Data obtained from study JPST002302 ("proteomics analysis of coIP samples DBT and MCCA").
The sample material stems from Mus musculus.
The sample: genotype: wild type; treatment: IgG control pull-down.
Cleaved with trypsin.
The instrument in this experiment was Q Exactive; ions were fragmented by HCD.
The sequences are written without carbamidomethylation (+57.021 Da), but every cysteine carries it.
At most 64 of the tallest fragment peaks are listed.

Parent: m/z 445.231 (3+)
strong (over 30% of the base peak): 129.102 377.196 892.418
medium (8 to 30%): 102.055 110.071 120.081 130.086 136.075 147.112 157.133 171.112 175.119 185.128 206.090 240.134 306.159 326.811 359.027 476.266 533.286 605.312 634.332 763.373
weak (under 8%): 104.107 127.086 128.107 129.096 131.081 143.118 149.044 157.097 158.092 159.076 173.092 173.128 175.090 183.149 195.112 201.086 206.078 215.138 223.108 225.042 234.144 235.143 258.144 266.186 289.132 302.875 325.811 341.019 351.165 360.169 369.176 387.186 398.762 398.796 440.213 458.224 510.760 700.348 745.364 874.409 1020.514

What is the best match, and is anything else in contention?
  LAEKEETGVAMR: 99%

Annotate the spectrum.
102.055: E immonium, 157.133: a2, 158.092: y1-17, 175.119: y1, 185.128: b2, 240.134: int TGV-18, 258.144: int TGV, 289.132: y2-17, 306.159: y2, 360.169: y3-17, 369.176: int EKE-18, 377.196: y3, 387.186: int EKE, 458.224: int AEKE, 476.266: y4, 510.760: y9^2, 533.286: y5, 634.332: y6, 700.348: b6, 745.364: y7-18, 763.373: y7, 874.409: y8-18, 892.418: y8, 1020.514: y9

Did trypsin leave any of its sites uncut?
Missed after K4; count 1.

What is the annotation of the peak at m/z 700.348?
For m/z 700.348, the assignment is b6: the first 6 residues (LAEKEE), charge 1+.

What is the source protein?
Protein-glutamine gamma-glutamyltransferase 2 (Tgm2, P21981), residues 465 to 476.